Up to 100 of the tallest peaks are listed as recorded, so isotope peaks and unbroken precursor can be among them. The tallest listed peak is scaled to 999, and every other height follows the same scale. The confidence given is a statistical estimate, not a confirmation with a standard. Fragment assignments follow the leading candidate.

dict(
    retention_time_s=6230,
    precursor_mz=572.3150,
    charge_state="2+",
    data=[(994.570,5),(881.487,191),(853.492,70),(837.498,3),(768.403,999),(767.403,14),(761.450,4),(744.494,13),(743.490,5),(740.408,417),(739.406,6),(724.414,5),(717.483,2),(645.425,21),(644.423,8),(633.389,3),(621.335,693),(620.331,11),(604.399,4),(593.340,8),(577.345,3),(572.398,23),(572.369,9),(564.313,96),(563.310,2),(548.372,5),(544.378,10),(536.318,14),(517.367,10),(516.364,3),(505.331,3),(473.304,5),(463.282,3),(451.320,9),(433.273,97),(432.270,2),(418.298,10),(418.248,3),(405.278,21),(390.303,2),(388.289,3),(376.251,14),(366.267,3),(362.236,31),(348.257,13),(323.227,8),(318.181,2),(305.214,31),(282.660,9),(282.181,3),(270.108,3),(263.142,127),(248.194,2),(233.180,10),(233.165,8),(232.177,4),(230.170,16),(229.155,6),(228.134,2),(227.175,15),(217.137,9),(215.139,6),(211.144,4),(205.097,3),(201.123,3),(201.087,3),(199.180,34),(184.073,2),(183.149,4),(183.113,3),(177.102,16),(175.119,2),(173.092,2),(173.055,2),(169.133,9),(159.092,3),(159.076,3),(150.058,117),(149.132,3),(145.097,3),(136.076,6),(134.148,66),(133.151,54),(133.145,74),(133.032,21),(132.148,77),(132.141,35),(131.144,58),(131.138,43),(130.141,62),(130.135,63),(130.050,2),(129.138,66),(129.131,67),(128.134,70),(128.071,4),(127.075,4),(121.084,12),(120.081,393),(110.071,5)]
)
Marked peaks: imm(F) 120.081; imm(F) iso1 121.084; reporter 128.134; reporter 129.131; reporter 129.138; reporter 130.135; reporter 130.141; reporter 131.138; reporter 131.144; reporter 132.141; reporter 132.148; reporter 133.145; reporter 133.151; reporter 134.148; y1 150.058; internal GF-CO 177.102; internal IL-CO 199.180; internal GF 205.097; internal IL 227.175; y2 263.142; whole tag 305.214; internal GFI 318.181; b1 362.236; a2 405.278; b2 433.273; a3 536.318; parent-H2O++ 563.310; b3 564.313; a4 593.340; b4 621.335; a5 740.408; b5 768.403; a6 853.492; b6 881.487; b7 994.570
Assignment: [+304.2071]-GAMGFILM
Estimated confidence: 50%
Not ruled out: [+304.2071]-GAMGFLLM (prob. 50%)
Observed mass: 1142.615 Da

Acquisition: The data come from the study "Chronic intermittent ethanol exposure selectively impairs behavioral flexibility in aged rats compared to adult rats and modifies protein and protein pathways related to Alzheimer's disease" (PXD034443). Sample: Rattus norvegicus. Experimental condition: material: hippocampus; time: aged (70 weeks old at start); tmt mix: ethanol gavage and water gavage rats; fraction: 5. Digestion: trypsin. Spectra were acquired on Q Exactive HF.